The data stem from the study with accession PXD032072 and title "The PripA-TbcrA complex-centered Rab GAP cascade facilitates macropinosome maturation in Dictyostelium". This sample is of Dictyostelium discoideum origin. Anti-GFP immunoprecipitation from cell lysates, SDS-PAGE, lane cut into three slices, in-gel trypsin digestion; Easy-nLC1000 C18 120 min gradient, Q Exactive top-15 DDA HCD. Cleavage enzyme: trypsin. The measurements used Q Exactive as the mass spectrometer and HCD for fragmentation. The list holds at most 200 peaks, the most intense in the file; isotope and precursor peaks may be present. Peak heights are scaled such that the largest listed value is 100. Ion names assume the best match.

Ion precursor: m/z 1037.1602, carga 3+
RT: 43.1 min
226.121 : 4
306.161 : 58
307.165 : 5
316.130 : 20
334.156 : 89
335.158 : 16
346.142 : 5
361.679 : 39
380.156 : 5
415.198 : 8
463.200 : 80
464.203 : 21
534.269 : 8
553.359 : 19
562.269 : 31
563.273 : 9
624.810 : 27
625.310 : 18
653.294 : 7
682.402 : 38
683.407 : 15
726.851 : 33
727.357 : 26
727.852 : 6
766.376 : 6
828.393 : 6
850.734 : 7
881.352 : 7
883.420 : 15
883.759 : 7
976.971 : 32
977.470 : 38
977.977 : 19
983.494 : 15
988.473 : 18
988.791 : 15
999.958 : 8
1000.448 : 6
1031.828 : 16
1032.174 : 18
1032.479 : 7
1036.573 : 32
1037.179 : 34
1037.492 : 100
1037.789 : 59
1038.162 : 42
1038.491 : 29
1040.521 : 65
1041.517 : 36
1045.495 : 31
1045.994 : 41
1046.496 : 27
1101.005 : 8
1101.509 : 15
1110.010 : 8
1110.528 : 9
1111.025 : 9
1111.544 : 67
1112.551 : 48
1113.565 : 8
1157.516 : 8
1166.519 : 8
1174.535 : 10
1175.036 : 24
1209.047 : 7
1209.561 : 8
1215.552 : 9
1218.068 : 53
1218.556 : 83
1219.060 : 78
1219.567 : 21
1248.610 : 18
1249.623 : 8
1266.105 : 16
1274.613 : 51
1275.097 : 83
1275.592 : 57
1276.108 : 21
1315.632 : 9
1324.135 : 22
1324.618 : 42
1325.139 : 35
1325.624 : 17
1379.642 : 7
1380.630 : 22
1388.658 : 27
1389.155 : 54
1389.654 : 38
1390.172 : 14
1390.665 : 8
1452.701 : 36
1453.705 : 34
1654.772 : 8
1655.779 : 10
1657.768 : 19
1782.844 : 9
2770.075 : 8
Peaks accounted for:
m/z 306.161: a2
m/z 307.165: a2 iso1
m/z 316.130: int(WE)
m/z 334.156: b2
m/z 335.158: b2 iso1
m/z 415.198: int(WEV)
m/z 463.200: b3
m/z 464.203: b3 iso1
m/z 534.269: a4
m/z 553.359: y4
m/z 562.269: b4
m/z 563.273: b4 iso1
m/z 624.810: y11^2
m/z 625.310: y11^2 iso1
m/z 682.402: y5
m/z 683.407: y5 iso1
m/z 726.851: y13^2
m/z 727.357: y13^2 iso1
m/z 727.852: y13^2 iso2
m/z 976.971: y18^2
m/z 977.470: y18^2 iso1
m/z 977.977: y18^2 iso2
m/z 983.494: y8
m/z 999.958: b17^2
m/z 1040.521: y9
m/z 1041.517: y9 iso1
m/z 1045.495: y19^2
m/z 1045.994: y19^2 iso1
m/z 1046.496: y19^2 iso2
m/z 1101.005: y20-H2O^2
m/z 1101.509: y20-NH3^2
m/z 1110.010: y20^2
m/z 1111.544: y10
m/z 1112.551: y10 iso1
m/z 1157.516: b9
m/z 1174.535: y21^2
m/z 1175.036: y21^2 iso1
m/z 1209.047: y22-H2O^2
m/z 1218.068: y22^2
m/z 1248.610: y11
m/z 1249.623: y11 iso1
m/z 1266.105: y23-NH3^2
m/z 1274.613: y23^2
m/z 1315.632: y24-NH3^2
m/z 1324.135: y24^2
m/z 1379.642: y25-H2O^2
m/z 1388.658: y25^2
m/z 1389.155: y25^2 iso1
m/z 1389.654: y25^2 iso2
m/z 1452.701: y13
m/z 1453.705: y13 iso1
m/z 1654.772: y15
m/z 1655.779: y15 iso1
m/z 1657.768: b14
m/z 1782.844: y16
Rank 1: FWEVISEEHGIQSDGFHAGGEDEHLKR
Reliability: 99%
Calculated mass: 3108.4326 Da
Precursor error: +8.4 ppm
Share of listed intensity explained: 59%
Backbone bonds with an ion: 17 of 26
Organism: Dictyostelium discoideum